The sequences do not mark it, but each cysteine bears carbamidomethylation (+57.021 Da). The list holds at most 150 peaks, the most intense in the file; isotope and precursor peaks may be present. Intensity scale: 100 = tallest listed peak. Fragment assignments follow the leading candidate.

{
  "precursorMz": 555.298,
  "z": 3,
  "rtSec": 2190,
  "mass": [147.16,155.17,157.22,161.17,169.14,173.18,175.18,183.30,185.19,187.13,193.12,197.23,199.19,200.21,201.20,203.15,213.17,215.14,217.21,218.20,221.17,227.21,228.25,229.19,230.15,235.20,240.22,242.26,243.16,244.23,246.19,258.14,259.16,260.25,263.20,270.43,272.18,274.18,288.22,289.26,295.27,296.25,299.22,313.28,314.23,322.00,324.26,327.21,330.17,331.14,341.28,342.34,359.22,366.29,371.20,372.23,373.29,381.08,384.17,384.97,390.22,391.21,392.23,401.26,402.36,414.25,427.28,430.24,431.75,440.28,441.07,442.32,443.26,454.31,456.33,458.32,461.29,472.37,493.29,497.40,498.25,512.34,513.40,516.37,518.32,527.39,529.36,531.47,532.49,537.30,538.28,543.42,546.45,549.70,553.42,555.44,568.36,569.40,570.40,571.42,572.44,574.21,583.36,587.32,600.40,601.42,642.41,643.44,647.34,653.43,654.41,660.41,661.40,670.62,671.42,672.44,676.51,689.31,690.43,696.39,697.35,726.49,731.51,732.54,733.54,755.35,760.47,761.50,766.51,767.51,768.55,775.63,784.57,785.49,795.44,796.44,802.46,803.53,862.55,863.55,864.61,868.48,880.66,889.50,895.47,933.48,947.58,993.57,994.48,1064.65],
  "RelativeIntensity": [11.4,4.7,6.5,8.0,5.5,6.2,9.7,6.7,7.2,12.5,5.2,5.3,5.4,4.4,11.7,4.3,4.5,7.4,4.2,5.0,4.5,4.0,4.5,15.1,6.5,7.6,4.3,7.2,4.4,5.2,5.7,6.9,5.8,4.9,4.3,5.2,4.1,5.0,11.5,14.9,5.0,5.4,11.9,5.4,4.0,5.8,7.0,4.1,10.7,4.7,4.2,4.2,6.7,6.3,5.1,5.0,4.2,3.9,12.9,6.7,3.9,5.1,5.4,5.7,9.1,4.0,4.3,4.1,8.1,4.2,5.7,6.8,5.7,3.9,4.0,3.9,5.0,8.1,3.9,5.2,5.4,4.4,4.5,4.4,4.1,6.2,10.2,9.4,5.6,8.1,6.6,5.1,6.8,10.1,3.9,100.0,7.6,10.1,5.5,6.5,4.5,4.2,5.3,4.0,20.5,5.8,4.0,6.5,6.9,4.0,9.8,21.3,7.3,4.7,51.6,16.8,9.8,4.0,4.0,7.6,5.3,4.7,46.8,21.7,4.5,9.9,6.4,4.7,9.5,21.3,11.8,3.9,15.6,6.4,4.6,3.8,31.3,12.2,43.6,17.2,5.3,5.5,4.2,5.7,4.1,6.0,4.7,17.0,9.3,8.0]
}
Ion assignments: y1 (147.16), y2-NH3 (272.18), y2 (289.26), b3-H2O (295.27), b3-NH3 (296.25), b3 (313.28), b7-H2O++ (327.21), y3 (402.36), b4 (414.25), y7++ (431.75), b9-H2O++ (458.32), y8++ (497.40), b5-NH3 (512.34), y4-H2O (513.40), b5 (529.36), y4 (531.47), y10++ (568.36), b6-NH3 (583.36), b6 (600.40), b6 M+1 (601.42), y5-H2O (642.41), b7-H2O (653.43), y5 (660.41), y5 M+1 (661.40), b7 (671.42), b7 M+1 (672.44), y12++ (676.51), y6 (731.51), y6 M+1 (732.54), b8 (802.46), b8 M+1 (803.53), y7 (862.55), y7 M+1 (863.55), b9 (933.48), y8 (993.57), y8 M+1 (994.48), y9 (1064.65)
Matches:
1. KAITDAAMMAEELK[+14.0157]K (fair)
2. KAITDAAMMAEELKK[+14.0157] (speculative)
The doubt is over which residue is modified.
Neutral mass: 1662.872 Da

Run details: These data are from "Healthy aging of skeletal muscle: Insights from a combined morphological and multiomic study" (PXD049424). Source species: Homo sapiens. Recorded for this sample: material: skeletal muscle biopsy; clinical group: healthy (no neuromuscular disorder); extract: whole tissue protein lysate, tryptic digest. For digestion, trypsin was used. Which instrument and fragmentation? Orbitrap Fusion Lumos and HCD. Fragments were measured at unit resolution, so match them within 0.5 m/z.